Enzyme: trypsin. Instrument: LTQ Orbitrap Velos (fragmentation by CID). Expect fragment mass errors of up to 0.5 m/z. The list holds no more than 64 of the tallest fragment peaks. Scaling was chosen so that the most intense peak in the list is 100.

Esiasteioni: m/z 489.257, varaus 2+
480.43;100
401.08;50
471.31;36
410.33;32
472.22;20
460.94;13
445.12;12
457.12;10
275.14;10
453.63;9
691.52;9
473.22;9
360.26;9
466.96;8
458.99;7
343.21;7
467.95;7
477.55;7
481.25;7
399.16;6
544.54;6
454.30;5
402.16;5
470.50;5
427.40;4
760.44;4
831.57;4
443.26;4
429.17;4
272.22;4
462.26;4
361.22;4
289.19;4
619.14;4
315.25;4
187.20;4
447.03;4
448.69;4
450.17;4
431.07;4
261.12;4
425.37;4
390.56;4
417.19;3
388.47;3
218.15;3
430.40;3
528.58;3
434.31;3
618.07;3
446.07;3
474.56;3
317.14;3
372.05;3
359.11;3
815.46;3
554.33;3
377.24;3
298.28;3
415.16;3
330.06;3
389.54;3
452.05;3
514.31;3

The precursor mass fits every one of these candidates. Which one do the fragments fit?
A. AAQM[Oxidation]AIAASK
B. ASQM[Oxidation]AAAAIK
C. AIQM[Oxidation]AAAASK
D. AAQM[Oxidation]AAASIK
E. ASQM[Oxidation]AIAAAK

Candidate E: ASQM[Oxidation]AIAAAK.

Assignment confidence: 99%
Explained peaks:
218.15 y2
272.22 y3-NH3
289.19 y3
360.26 y4
410.33 y8(2+)
417.19 b4-NH3
434.31 b4
453.63 y9(2+)
480.43 precursor-H2O(2+)
544.54 y6
691.52 y7
760.44 b8
831.57 b9